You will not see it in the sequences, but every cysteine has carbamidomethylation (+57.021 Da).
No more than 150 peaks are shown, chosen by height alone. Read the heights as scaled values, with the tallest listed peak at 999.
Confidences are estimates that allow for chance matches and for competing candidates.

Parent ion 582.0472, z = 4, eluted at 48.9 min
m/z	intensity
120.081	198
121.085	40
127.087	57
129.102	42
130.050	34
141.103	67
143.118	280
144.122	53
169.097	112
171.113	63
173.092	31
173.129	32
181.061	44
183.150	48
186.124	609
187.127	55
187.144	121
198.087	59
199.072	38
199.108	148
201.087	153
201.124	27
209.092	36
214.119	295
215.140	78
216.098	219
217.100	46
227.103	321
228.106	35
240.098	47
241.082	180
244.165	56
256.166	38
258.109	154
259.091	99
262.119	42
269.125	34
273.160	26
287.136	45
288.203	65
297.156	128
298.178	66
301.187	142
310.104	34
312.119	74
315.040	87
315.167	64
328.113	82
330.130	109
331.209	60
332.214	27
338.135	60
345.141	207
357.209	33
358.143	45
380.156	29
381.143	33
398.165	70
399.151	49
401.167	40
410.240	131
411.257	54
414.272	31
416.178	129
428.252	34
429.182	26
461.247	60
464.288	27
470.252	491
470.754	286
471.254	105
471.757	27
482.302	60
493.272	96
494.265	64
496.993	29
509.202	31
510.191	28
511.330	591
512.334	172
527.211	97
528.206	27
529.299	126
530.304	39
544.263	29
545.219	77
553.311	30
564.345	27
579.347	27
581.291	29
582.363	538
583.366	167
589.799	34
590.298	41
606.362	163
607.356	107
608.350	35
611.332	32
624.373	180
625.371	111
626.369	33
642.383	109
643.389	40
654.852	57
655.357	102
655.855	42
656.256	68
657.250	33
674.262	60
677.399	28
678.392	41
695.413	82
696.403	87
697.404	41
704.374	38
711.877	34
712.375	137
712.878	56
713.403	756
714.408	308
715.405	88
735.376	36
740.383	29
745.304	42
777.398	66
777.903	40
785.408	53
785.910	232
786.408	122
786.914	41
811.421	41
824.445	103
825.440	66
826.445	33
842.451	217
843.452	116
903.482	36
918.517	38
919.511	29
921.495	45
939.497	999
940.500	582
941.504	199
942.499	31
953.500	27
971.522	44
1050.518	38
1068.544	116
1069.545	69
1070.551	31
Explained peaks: y2 244.17; y3 301.19; y4 414.27; y5 511.33; y5 2+ 256.17; y7 713.40; y7 2+ 357.21; y9 939.50; y9 2+ 470.25; y10 1068.54; b2 214.12; b3 315.17; b4 428.25; b5 529.30; b6 642.38; y1-H2O 129.10; y9-H2O 921.50; y9-H2O 2+ 461.25; y11-H2O 2+ 589.80; b3-H2O 297.16; b4-H2O 410.24; b6-H2O 624.37; b7-H2O 695.41; b9-H2O 953.50; a2 186.12; AP-CO internal 141.10; LG-CO internal 143.12; AP internal 169.10; LG internal 171.11; AE-CO internal 173.09; VT-CO internal 173.13; TL-CO internal 187.14; SQ-H2O internal 198.09; EP-CO internal 199.11; AE internal 201.09; VT internal 201.12; EP-H2O internal 209.09; TL internal 215.14; SQ internal 216.10; EP internal 227.10; QE-H2O internal 240.10; EE-H2O internal 241.08; QE internal 258.11; EE internal 259.09; ASQ-H2O internal 269.13; ASQ internal 287.14; AEE-H2O internal 312.12; AEE internal 330.13; SQE internal 345.14; PEM internal 358.14; AEEA internal 401.17; EASQ internal 416.18; PEMA internal 429.18; LG-CO internal isotope 144.12; a2 isotope 187.13; SQ internal isotope 217.10; EP internal isotope 228.11; y9 2+ isotope 470.75; y9 2+ 2nd isotope 471.25; y9 2+ 3rd isotope 471.76; y5 isotope 512.33; b5 isotope 530.30; y11-H2O 2+ isotope 590.30; b6-H2O isotope 625.37; b6-H2O 2nd isotope 626.37; b6 isotope 643.39; y7 isotope 714.41; y7 2nd isotope 715.41; y9 isotope 940.50; y9 2nd isotope 941.50; y10 isotope 1069.55; y10 2nd isotope 1070.55
Best hit: NVTLTLAEEASQEPEMAPLGPK
Confidence: high
PTMs: none
Mass error: +1.2 ppm
Backbone bonds with an ion: 12 of 21
Taxon: Homo sapiens
Precursor neutral mass: 2324.160 Da

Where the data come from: Sampled organism(s): Homo sapiens. Enzymatic digestion was performed using trypsin. Fragmented by HCD.